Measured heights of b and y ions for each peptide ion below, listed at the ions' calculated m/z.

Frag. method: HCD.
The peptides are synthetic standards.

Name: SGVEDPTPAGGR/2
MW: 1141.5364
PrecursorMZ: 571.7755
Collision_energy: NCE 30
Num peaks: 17
145.061 3 b(2)
175.119 5 y(1)
244.129 34 b(3)
289.162 3 y(3)
328.180 5 y(7)^2
373.172 21 b(4)
385.693 3 y(8)^2
450.215 4 y(9)^2
457.252 25 y(5)
488.199 31 b(5)
499.749 5 y(10)^2
528.259 5 y(11)^2
558.299 7 y(6)
655.352 100 y(7)
686.299 12 b(7)
770.379 40 y(8)
899.422 28 y(9)

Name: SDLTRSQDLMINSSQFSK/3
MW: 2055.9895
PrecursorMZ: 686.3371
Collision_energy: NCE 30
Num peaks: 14
147.113 37 y(1)
234.145 22 y(2)
316.150 10 b(3)
381.213 22 y(3)
509.272 11 y(4)
574.274 24 b(10)^2
596.304 25 y(5)
660.331 8 b(6)
683.336 53 y(6)
731.354 6 b(13)^2
797.379 100 y(7)
871.431 12 y(15)^2
910.463 67 y(8)
1147.541 33 b(10)

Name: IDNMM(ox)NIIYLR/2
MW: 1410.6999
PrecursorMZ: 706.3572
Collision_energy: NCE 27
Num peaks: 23
175.119 28 y(1)
229.118 22 b(2)
288.203 26 y(2)
343.161 39 b(3)
451.266 95 y(3)
469.760 3 y(7)^2
474.202 6 b(4)
535.280 16 y(8)^2
564.350 100 y(4)
592.302 20 y(9)^2
621.237 7 b(5)
649.815 6 y(10)^2
677.434 25 y(5)
735.280 13 b(6)
791.477 68 y(6)
848.364 15 b(7)
938.513 67 y(7)
961.448 7 b(8)
1069.553 30 y(8)
1124.511 4 b(9)
1183.596 21 y(9)
1237.596 1 b(10)
1298.623 29 y(10)

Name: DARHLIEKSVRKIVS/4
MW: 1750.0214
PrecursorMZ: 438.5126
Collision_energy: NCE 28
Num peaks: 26
106.050 50 y(1)
205.118 9 y(2)
240.619 21 b(4)^2
297.161 29 b(5)^2
343.172 10 b(3)
353.703 14 b(6)^2
386.912 8 y(10)^3
394.753 6 y(7)^2
418.225 11 b(7)^2
424.606 29 y(11)^3
458.801 13 y(8)^2
478.616 14 b(12)^3
480.231 70 b(4)
482.272 4 b(8)^2
516.311 48 b(13)^3
523.322 57 y(9)^2
546.005 4 y(14)^3
549.334 100 b(14)^3
579.864 50 y(10)^2
593.315 26 b(5)
636.406 11 y(11)^2
706.399 6 b(6)
717.420 8 b(12)^2
773.962 6 b(13)^2
788.499 5 y(7)
835.442 4 b(7)

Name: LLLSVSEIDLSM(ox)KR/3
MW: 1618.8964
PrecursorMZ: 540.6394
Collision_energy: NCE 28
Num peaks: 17
175.119 2 y(1)
227.175 29 b(2)
340.259 2 b(3)
439.742 1 y(7)^2
504.263 1 y(8)^2
537.281 3 y(4)
547.779 14 y(9)^2
597.313 12 y(10)^2
640.829 45 y(11)^2
650.365 4 y(5)
697.371 100 y(12)^2
753.913 17 y(13)^2
765.392 6 y(6)
878.476 4 y(7)
1007.519 2 y(8)
1094.551 3 y(9)
1193.620 1 y(10)

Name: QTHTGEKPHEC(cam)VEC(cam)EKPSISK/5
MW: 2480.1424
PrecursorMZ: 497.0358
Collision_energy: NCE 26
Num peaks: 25
147.113 19 y(1)
234.145 15 y(2)
266.160 33 y(5)^2
330.208 7 y(6)^2
347.229 5 y(3)
367.172 6 b(3)
434.261 4 y(4)
474.745 40 y(8)^2
489.227 17 y(12)^3
508.749 7 b(9)^2
511.897 11 b(13)^3
525.242 7 b(5)
531.314 100 y(5)
539.266 26 y(9)^2
567.264 21 y(14)^3
573.270 5 b(10)^2
588.800 19 y(10)^2
609.962 6 y(15)^3
653.286 6 b(11)^2
668.815 17 y(11)^2
671.984 23 y(17)^3
705.666 19 y(18)^3
712.314 6 b(18)^3
733.337 13 y(12)^2
767.341 10 b(13)^2

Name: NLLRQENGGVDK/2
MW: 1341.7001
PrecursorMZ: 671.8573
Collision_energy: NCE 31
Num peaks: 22
147.113 66 y(1)
228.134 23 b(2)
262.140 100 y(2)
341.218 6 b(3)
361.208 13 y(3)
418.230 10 y(4)
463.246 5 b(8)^2
475.251 17 y(5)
491.757 5 b(9)^2
497.319 12 b(4)
589.294 17 y(6)
614.836 6 y(11)^2
718.337 8 y(7)
754.421 28 b(6)
846.395 7 y(8)
868.464 18 b(7)
925.485 14 b(8)
982.506 48 b(9)
1002.496 7 y(9)
1081.575 68 b(10)
1115.580 14 y(10)
1196.602 70 b(11)

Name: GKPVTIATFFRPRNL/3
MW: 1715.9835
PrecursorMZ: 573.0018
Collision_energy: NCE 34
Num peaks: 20
132.102 5 y(1)
186.124 21 b(2)
242.150 2 b(5)^2
283.176 1 b(3)
401.738 1 y(6)^2
475.272 1 y(7)^2
499.299 7 y(4)
525.796 2 y(8)^2
561.314 13 y(9)^2
617.856 15 y(10)^2
668.380 83 y(11)^2
717.914 35 y(12)^2
766.441 100 y(13)^2
802.468 1 y(6)
949.537 1 y(7)
1050.584 2 y(8)
1121.621 2 y(9)
1218.699 1 b(11)
1234.705 1 y(10)
1335.753 1 y(11)

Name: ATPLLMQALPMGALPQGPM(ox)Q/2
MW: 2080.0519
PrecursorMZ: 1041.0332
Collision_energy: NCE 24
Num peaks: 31
147.076 1 y(1)
270.145 1 b(3)
294.112 1 y(2)
383.229 2 b(4)
391.165 12 y(3)
448.186 17 y(4)
496.313 5 b(5)
576.245 1 y(5)
627.353 5 b(6)
673.297 100 y(6)
755.412 6 b(7)
786.381 14 y(7)
826.449 22 b(8)
857.419 1 y(8)
914.440 5 y(9)
939.533 54 b(9)
1036.586 2 b(10)
1045.480 1 y(10)
1142.533 83 y(11)
1167.626 3 b(11)
1224.648 2 b(12)
1255.617 7 y(12)
1295.685 8 b(13)
1326.654 2 y(13)
1408.769 19 b(14)
1454.713 2 y(14)
1505.822 1 b(15)
1585.754 2 y(15)
1633.880 3 b(16)
1690.902 3 b(17)
1698.838 1 y(16)

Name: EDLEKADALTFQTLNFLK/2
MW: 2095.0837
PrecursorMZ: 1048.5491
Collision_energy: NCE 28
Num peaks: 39
147.113 15 y(1)
245.077 28 b(2)
260.197 27 y(2)
358.161 40 b(3)
407.265 23 y(3)
487.203 39 b(4)
521.308 35 y(4)
615.298 15 b(5)
634.392 16 y(5)
686.336 48 b(6)
731.857 10 b(13)^2
735.440 28 y(6)
741.404 5 y(13)^2
801.362 40 b(7)
805.451 64 y(14)^2
845.420 6 b(15)^2
863.499 31 y(7)
869.972 24 y(15)^2
872.400 26 b(8)
918.954 24 b(16)^2
926.514 41 y(16)^2
975.496 6 b(17)^2
984.028 8 y(17)^2
985.484 39 b(9)
1010.567 50 y(8)
1086.531 15 b(10)
1111.615 97 y(9)
1224.699 58 y(10)
1233.600 10 b(11)
1295.736 57 y(11)
1361.658 10 b(12)
1410.763 80 y(12)
1462.706 4 b(13)
1481.800 100 y(13)
1575.790 6 b(14)
1609.895 21 y(14)
1689.833 6 b(15)
1738.937 6 y(15)
1836.901 4 b(16)

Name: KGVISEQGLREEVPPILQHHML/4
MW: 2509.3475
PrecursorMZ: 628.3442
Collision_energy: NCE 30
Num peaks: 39
132.102 11 y(1)
186.124 1 b(2)
263.142 3 y(2)
285.192 2 b(3)
389.705 5 y(6)^2
398.276 2 b(4)
400.201 8 y(3)
442.905 1 b(12)^3
475.928 2 b(13)^3
485.308 1 b(5)
494.773 3 y(8)^2
508.279 2 b(14)^3
537.260 7 y(4)
540.630 1 b(15)^3
543.300 24 y(9)^2
571.315 1 y(14)^3
590.322 1 y(15)^3
599.333 2 b(11)^2
614.351 2 b(6)
663.854 35 b(12)^2
665.319 7 y(5)
704.392 6 b(19)^3
705.034 2 y(18)^3
713.388 100 b(13)^2
742.728 1 y(19)^3
750.078 7 b(20)^3
761.915 3 b(14)^2
778.403 15 y(6)
794.758 2 y(21)^3
810.441 4 b(15)^2
856.469 2 y(14)^2
866.983 14 b(16)^2
891.487 6 y(7)
923.525 3 b(17)^2
987.555 2 b(18)^2
988.540 9 y(8)
1057.047 3 y(18)^2
1085.592 4 y(9)
1425.770 1 b(13)

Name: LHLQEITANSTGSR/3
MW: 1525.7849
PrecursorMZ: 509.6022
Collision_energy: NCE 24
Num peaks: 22
175.119 9 y(1)
251.150 17 b(2)
254.130 5 y(5)^2
311.151 4 y(6)^2
311.171 9 b(5)^2
319.172 34 y(3)
346.670 5 y(7)^2
364.234 5 b(3)
367.713 13 b(6)^2
397.194 16 y(8)^2
418.237 58 b(7)^2
420.220 41 y(4)
453.756 9 b(8)^2
507.252 100 y(5)
554.293 38 b(10)^2
582.286 37 y(11)^2
604.817 17 b(11)^2
692.332 40 y(7)
734.420 40 b(6)
793.380 31 y(8)
835.467 21 b(7)
906.504 8 b(8)